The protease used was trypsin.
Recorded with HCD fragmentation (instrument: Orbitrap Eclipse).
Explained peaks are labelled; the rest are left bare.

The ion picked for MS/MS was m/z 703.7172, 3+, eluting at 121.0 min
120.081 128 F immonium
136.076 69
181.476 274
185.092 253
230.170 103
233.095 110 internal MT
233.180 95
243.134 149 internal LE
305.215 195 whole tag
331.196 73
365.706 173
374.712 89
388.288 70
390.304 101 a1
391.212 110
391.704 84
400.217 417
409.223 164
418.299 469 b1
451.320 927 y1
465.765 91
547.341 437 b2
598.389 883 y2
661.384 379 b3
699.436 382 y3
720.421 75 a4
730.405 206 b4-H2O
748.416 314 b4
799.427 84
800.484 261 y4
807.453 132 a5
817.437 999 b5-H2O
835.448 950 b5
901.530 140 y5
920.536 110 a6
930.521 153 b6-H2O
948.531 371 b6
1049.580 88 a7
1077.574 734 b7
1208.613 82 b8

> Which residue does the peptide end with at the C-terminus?
K, that is, lysine.

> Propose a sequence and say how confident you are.
1. (+304.21)-LENSSLEMTTTFK(+304.21) 99%

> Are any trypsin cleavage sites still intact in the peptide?
Count: 0.

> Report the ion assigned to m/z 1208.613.
The peak at m/z 1208.613 belongs to b8, i.e. the first 8 residues (LENSSLEM), charge 1+.